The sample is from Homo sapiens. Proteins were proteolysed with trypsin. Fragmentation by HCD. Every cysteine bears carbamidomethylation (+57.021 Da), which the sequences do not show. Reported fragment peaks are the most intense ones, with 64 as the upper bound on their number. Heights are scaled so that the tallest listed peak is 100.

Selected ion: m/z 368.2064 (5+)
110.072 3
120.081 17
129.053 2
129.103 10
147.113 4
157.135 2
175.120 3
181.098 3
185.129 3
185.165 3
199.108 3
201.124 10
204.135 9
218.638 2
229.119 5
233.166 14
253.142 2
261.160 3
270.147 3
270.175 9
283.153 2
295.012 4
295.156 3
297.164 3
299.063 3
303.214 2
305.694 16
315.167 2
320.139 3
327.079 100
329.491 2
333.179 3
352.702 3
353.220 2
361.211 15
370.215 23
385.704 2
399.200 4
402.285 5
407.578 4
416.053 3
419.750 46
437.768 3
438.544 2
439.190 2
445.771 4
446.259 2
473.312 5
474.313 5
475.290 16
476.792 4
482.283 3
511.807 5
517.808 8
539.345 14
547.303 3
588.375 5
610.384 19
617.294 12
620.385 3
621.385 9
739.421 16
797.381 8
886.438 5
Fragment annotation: y7++ = 419.750, y6++ = 370.215, y5 = 610.384, y5++ = 305.694, y6 = 739.421, y6-H2O++ = 361.211, y4 = 539.345, b5 = 617.294, internal-EV-CO = 201.124, y1-H2O = 129.103, y5+++ = 204.135, y4++ = 270.175, b7-H2O = 797.381, internal-EV = 229.119, y3 = 402.285, b8 = 886.438, y9++ = 511.807, b7-H2O++ = 399.200, y11+++ = 407.578, y1 = 147.113, internal-PT-H2O = 181.098, immonium H = 110.072, internal-PTA = 270.147, internal-PT = 199.108, internal-AL = 185.129, internal-AL-CO = 157.135, y2 = 303.214
Ranked matches: {"MKEEVPTALVEAHVRK": "very strong, 99%"}
Formula: C80H137N23O24S; Precursor error: +1.6 ppm; Share of listed intensity explained: 50%; Bond coverage: 10 of 15; Protein's organism: Homo sapiens; Observed mass: 1835.996 Da